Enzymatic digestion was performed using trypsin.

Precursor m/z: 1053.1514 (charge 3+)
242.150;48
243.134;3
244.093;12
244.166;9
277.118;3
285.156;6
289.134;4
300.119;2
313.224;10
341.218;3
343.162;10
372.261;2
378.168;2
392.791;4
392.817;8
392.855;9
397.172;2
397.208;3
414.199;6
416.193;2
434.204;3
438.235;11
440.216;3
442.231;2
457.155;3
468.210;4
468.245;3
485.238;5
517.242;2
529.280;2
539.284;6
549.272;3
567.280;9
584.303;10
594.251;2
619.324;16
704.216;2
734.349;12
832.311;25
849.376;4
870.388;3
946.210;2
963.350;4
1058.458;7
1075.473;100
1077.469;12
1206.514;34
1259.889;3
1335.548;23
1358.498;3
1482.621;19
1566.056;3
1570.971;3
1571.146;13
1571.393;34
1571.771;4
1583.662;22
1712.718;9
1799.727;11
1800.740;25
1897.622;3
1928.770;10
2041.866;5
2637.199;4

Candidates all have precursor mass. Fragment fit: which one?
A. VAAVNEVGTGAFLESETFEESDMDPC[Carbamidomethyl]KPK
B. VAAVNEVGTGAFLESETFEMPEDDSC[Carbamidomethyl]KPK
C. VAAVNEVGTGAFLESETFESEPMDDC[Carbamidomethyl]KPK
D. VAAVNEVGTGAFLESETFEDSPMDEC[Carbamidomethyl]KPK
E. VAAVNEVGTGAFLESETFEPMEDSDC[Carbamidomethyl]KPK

B, peptide VAAVNEVGTGAFLESETFEMPEDDSC[Carbamidomethyl]KPK. Matching the b and y ions to the spectrum gives 14 for A, 17 for B, 13 for C, 13 for D and 15 for E.

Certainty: high, 99%
Peaks accounted for: b3 (242.150), LE internal (243.134), NE internal (244.093), y2 (244.166), FE internal (277.118), AVN internal (285.156), C[Carbamidomethyl]K internal (289.134), a4 (313.224), b4 (341.218), VNE internal (343.162), y3 (372.261), ETF internal (378.168), AVNE internal (414.199), b5-NH3 (438.235), VNEV internal (442.231), PEDD internal (457.155), b6-NH3 (567.280), b6 (584.303), y5 (619.324), PEDDSC[Carbamidomethyl] internal (704.216), y6 (734.349), y7 (849.376), y9-NH3 (1058.458), y9 (1075.473), y10 (1206.514), y11 (1335.548), y12 (1482.621), y13 (1583.662), y14 (1712.718), y15 (1799.727), y16 (1928.770), y17 (2041.866)